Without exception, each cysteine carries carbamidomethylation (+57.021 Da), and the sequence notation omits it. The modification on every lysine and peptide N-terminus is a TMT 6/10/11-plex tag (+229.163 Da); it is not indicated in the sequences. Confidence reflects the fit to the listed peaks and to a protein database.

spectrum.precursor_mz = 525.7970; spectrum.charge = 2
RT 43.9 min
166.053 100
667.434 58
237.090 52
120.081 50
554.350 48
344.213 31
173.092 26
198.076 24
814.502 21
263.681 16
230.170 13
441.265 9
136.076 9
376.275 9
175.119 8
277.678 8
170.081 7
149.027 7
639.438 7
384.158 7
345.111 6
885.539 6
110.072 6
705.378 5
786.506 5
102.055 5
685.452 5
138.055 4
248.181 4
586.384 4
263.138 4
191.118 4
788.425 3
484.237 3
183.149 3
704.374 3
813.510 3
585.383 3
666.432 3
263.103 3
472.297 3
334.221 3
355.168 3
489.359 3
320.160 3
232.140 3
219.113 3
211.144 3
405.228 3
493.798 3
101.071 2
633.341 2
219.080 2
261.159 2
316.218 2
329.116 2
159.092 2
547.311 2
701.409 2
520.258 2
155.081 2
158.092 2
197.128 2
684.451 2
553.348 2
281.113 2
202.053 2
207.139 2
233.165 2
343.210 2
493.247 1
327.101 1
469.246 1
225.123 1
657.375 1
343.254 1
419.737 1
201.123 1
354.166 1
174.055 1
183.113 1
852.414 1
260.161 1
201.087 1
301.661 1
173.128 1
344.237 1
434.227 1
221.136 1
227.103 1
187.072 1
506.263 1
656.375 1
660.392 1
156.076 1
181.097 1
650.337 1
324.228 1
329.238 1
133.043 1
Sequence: NPIIFAM(ox) (0.99)
Mods: oxidation on M7
Molecular formula: C46[13C]4H80N9[15N]O12S
Calculated monoisotopic mass: 1049.5782 Da
Precursor error: +1.1 ppm
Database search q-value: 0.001
Stretches of unproven order: none
Matched peaks:
102.055  y1-CH4SO
120.081  immonium F
166.053  y1
173.092  y2-CH4SO
183.149  int PI-CO
191.118  int FA-CO
211.144  int PI
219.080  y2-H2O
219.113  int FA
230.170  intact tag
233.165  int IF-CO
237.090  y2
261.159  int IF
316.218  a1
320.160  y3-CH4SO
324.228  int PII
344.213  b1
384.158  y3
441.265  b2
493.798  parent-CH4SO²⁺
554.350  b3
639.438  a4
667.434  b4
786.506  a5
814.502  b5
885.539  b6

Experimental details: Species of origin: Oceanidesulfovibrio marinus. Conditions of this sample: run type: fraction series; strain: CS1; material: cells. Protein cleavage by trypsin. The fragmentation method was HCD, and the measurements were made on Q Exactive Plus.